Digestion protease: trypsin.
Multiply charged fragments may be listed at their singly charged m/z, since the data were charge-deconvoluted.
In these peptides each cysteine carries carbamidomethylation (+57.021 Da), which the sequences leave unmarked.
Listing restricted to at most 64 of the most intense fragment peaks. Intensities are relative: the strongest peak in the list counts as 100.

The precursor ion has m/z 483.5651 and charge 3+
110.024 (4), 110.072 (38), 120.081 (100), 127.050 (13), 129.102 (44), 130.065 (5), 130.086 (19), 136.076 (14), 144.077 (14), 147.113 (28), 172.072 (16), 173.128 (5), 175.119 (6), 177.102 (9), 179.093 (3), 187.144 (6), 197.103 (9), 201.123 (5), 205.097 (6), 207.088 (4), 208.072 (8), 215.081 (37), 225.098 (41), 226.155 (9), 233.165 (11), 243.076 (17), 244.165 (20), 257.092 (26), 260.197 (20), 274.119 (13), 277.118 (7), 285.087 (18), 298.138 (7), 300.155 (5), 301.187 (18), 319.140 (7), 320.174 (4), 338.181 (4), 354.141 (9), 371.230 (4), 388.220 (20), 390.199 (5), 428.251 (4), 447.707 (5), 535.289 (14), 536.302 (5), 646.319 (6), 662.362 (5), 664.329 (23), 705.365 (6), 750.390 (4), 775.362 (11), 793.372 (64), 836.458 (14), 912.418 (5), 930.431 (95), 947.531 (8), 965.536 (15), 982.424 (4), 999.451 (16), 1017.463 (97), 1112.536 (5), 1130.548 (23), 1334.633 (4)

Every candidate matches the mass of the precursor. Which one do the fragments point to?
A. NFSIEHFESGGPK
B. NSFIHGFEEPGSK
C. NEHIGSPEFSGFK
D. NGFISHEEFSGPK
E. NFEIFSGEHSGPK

NGFISHEEFSGPK, choice D. Ion types: b and y; matched: 4 for A, 5 for B, 2 for C, 13 for D and 5 for E.

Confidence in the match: firm, 99%
Explained peaks: y1 +K at 147.11 | y2 +P at 244.17 | y3 +G at 301.19 | y4 +S at 388.22 | y5 +F at 535.29 | y6 +E at 664.33 | y7 +E at 793.37 | y8 +H at 930.43 | y9 +S at 1017.46 | y10 +I at 1130.55 | y12 +GF at 1334.63 | b2 +NG at 172.07 | b3 +F at 319.14 | y1-H2O at 129.10 | y1-NH3 at 130.09 | y2-H2O at 226.16 | y6-H2O at 646.32 | y7-H2O at 775.36 | y8-H2O at 912.42 | y9-H2O at 999.45 | y10-H2O at 1112.54 | a2 at 144.08 | int(IS-CO) at 173.13 | int(GF-CO) at 177.10 | int(SH-CO) at 197.10 | int(IS) at 201.12 | int(GF) at 205.10 | int(SH-H2O) at 207.09 | int(SH) at 225.10 | int(EF) at 277.12 | int(ISH-H2O) at 320.17 | int(ISH) at 338.18 | int(SHE) at 354.14 | Imm-H at 110.07 | Imm-F at 120.08